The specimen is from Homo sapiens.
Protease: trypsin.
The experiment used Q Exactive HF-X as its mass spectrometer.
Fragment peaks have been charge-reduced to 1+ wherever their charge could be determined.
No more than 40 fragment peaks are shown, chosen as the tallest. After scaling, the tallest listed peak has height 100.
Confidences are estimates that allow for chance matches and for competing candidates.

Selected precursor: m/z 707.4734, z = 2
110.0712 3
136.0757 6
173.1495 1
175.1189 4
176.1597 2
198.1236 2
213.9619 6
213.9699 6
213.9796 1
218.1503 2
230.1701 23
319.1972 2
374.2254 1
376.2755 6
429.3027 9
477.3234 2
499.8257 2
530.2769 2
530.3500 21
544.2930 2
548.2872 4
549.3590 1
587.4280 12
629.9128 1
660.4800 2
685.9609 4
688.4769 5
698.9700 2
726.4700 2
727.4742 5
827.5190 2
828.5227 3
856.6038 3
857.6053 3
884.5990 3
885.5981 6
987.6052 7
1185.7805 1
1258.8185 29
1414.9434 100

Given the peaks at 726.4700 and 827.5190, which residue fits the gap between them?
Observed 101.0490, residue mass 101.0477, matched to threonine (T).

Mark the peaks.
mz,ion
376.2755,y1 +K[+229.1629]
530.3500,y3 +PG
726.4700,y5 +PV
827.5190,y6 +T
587.4280,b1 +[+229.1629]-K[+229.1629]
688.4769,b2 +T
884.5990,b4 +PV
660.4800,a2
856.6038,a4
230.1701,whole tag
857.6053,a4 iso1

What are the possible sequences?
[+229.1629]-K[+229.1629]TPVPGK[+229.1629]
Certainty: highly likely, 95%

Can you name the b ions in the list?
b1, b2 and b4.

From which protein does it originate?
Ras-related protein Rap-1b (RAP1B, P61224), residues 168 to 174 (not unique: other genes encoding it, 1).

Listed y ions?
y1, y3, y5 and y6.

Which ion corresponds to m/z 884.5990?
The peak at m/z 884.5990 is assigned to b4, which represents the first 4 residues (KTPV), charge 1+.